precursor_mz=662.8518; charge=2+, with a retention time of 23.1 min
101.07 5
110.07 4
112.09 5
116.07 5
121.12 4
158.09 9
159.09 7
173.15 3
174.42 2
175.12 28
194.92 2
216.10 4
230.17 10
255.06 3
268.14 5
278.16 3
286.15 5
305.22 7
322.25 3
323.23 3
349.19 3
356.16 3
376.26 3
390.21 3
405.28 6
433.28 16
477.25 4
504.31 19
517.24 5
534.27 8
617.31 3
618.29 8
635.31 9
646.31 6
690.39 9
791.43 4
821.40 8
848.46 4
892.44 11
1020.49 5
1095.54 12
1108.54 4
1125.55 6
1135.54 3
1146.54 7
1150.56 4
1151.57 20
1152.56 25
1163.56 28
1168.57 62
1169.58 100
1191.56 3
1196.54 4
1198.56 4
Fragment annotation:
y1 +R	175.12
y4 +SSQ	477.25
y5 +G	534.27
y6 +T	635.31
y7 +W	821.40
y8 +A	892.44
b1 +(tmtpro)-Q	433.28
b2 +A	504.31
b3 +W	690.39
b4 +T	791.43
b5 +G	848.46
y1-NH3	158.09
y2-NH3	286.15
y5-NH3	517.24
y6-H2O	617.31
y6-NH3	618.29
a1	405.28
immonium Q	101.07
immonium R-NH3	112.09
immonium W	159.09
cleaved tag	305.22
ID: (tmtpro)-QAWTGSSQR
ID confidence: almost certain, 99%
PTMs: a TMTpro tag on the N-terminus | Molecular formula: C50[13C]7H90N16[15N]2O18 | Calculated mass: 1323.6856 Da | Share of listed intensity explained: 33% | Protein: Voltage-dependent L-type calcium channel subunit beta-3 (Cacnb3, P54285) | Residues whose order the peaks leave open: S6-Q8

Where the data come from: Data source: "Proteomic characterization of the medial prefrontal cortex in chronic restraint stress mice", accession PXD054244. The biological source of the sample is Mus musculus. Sample details: material: medial prefrontal cortex. Peptides were produced with trypsin as the protease. MS used: Orbitrap Fusion Lumos.